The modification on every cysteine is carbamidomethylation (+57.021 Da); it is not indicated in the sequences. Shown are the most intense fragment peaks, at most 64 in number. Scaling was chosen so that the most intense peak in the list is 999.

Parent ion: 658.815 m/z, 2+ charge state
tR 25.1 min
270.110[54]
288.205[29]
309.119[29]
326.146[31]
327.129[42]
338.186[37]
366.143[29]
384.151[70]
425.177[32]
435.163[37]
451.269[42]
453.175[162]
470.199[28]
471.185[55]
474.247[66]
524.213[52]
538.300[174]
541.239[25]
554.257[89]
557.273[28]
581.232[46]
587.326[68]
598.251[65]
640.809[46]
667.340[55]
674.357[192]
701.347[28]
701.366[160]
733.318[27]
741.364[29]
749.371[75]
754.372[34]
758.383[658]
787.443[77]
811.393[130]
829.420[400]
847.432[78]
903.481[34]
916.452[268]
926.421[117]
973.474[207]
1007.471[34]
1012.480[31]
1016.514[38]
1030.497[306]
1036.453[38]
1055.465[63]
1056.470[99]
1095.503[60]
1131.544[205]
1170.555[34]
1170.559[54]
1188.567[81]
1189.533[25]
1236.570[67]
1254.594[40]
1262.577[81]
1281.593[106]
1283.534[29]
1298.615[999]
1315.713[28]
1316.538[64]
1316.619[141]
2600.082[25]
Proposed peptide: QGTGGSAGYSYLR
Confidence: 99%
Other possibilities: nothing close
Monoisotopic mass: 1315.6157 Da; Bond coverage: 11 of 12; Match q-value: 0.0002; Precursor neutral mass: 1315.615 Da
Peak assignments:
mz,ion
288.205,y2
451.269,y3
538.300,y4
701.366,y5
758.383,y6
829.420,y7
916.452,y8
973.474,y9
1030.497,y10
1131.544,y11
1188.567,y12
741.364,y6-NH3
1012.480,y10-H2O
557.273,y11-H2O^2
1170.555,y12-H2O
270.110,b3-NH3
326.146,b4-H2O
327.129,b4-NH3
384.151,b5-NH3
470.199,b6-H2O
471.185,b6-NH3
541.239,b7-H2O
598.251,b8-H2O
1316.619,precursor
Likely also present: AETNDLSIANNR/2 at m/z 659.32, with y5 587.326, y6 674.357, y7 787.443, y9 1016.514

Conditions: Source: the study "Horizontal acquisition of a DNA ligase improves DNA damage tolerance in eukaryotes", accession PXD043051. The sample is from Adineta vaga. Sample conditions: material: whole animal soluble protein extract. Enzyme used for proteolysis: trypsin. MS/MS acquired on timsTOF Pro.